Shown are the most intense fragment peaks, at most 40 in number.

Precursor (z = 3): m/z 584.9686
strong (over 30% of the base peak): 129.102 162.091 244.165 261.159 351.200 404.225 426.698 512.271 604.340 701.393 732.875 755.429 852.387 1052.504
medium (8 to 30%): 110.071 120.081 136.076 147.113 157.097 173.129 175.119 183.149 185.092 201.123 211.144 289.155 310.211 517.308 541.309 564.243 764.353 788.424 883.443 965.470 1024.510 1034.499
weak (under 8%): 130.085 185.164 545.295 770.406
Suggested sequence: [+26.0157]-VYYREDLSPSITQR (confidence 0.70) / other (confidence 0.30)
Measured neutral mass: 1751.884 Da
Assigned peaks: 701.393 = y6, 604.340 = y5, 351.200 = y6++, 261.159 = a2, 426.698 = b6++, 852.387 = b6, 732.875 = y12++, 404.225 = y3, 1052.504 = b8, 517.308 = y4, 965.470 = b7, 175.119 = y1, 185.092 = internal SP, 289.155 = b2, 564.243 = internal YRED, 788.424 = y7, 157.097 = internal SP-CO, 1024.510 = a8, 136.076 = imm(Y), 1034.499 = b8-H2O, 201.123 = internal LS, 173.129 = internal LS-CO

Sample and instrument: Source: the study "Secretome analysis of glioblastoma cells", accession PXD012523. Organism of origin: Homo sapiens. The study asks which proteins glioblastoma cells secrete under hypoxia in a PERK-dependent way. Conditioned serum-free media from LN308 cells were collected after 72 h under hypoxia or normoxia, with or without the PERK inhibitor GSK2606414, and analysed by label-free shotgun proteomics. The proteins were cleaved with trypsin. Tandem mass spectra were obtained on Q Exactive by means of HCD fragmentation.